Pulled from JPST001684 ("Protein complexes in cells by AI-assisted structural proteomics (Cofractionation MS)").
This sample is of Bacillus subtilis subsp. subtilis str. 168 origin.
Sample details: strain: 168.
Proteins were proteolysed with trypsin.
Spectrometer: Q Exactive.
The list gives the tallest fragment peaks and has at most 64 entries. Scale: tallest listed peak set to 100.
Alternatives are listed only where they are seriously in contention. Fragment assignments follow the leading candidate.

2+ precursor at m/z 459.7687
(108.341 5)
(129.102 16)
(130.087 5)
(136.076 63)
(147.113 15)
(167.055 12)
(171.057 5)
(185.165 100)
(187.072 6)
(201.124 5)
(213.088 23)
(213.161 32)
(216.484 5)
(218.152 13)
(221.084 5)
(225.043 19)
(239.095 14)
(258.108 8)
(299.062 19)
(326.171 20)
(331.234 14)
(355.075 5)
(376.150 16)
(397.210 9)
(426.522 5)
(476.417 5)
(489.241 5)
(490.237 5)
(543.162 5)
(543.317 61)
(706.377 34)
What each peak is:
129.102: y1-H2O+
130.087: y1-NH3+
136.076: imm Y
147.113: y1+
185.165: a2+
201.124: y2-NH3+
213.088: PD internal
213.161: b2+
218.152: y2+
326.171: PDI internal
331.234: y3+
376.150: YPD internal
397.210: PDIA internal
543.317: y5+
706.377: y6+
Likeliest peptide: VLYPDIAK [99%]
PTMs: none; Precursor mass error: +0.7 ppm; Share of listed intensity explained: 77%; Bond coverage: 5 of 7; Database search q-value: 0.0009; From protein: Stage 0 sporulation protein A (spo0A, P06534); Location: 196-203; Taxon: Bacillus subtilis